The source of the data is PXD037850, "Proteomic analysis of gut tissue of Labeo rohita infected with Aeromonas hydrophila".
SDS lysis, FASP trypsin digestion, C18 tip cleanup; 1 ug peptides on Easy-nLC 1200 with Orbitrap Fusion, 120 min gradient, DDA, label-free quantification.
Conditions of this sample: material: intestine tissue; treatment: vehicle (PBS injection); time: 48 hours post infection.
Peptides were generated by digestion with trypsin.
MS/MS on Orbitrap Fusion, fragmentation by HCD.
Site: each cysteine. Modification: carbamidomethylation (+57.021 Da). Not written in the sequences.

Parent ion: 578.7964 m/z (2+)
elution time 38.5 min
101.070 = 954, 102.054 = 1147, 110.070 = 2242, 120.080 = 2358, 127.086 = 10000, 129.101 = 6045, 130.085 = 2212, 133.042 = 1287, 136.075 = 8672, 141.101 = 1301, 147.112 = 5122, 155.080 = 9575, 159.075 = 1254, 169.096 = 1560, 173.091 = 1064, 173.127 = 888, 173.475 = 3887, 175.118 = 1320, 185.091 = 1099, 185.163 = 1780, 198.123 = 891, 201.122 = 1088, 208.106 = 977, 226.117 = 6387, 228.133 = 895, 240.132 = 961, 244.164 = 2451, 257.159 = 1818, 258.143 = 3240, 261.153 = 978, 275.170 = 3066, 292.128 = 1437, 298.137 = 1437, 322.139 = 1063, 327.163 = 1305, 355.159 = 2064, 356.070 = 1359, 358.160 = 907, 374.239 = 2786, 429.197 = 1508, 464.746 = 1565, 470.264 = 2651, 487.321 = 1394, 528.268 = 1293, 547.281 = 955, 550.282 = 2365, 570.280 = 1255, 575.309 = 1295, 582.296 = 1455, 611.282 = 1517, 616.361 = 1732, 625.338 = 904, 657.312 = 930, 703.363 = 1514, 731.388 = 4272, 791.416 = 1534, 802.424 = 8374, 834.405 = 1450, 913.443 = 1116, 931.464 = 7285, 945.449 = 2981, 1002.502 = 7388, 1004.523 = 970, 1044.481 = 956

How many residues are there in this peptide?
Number of residues: 11.

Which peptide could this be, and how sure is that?
1) GPAEADELVQK (99%)

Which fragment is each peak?
Imm-Q 101.070 | Imm-E 102.054 | a2 127.086 | y1-H2O 129.101 | y1-NH3 130.085 | internal-PA-CO 141.101 | y1 147.112 | b2 155.080 | internal-PA 169.096 | a3 198.123 | b3-H2O 208.106 | b3 226.117 | internal-VQ 228.133 | y2-H2O 257.159 | y2-NH3 258.143 | y2 275.170 | internal-PAE 298.137 | a4 327.163 | b4 355.159 | internal-DEL 358.160 | y3 374.239 | internal-ADEL 429.197 | y4 487.321 | y10(2+) 550.282 | precursor-NH3(2+) 570.280 | y5 616.361 | y6 731.388 | y7 802.424 | y8 931.464 | y9 1002.502

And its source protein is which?
Glucose-6-phosphate 1-dehydrogenase (ROHU_017410, A0A498NGC9), residues 937 to 947 (shared; other genes: 1).

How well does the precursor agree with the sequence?
Expected m/z 578.7959; deviation +0.9 ppm.

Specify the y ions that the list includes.
y1, y2, y3, y4, y5, y6, y7, y8, y9 and y10.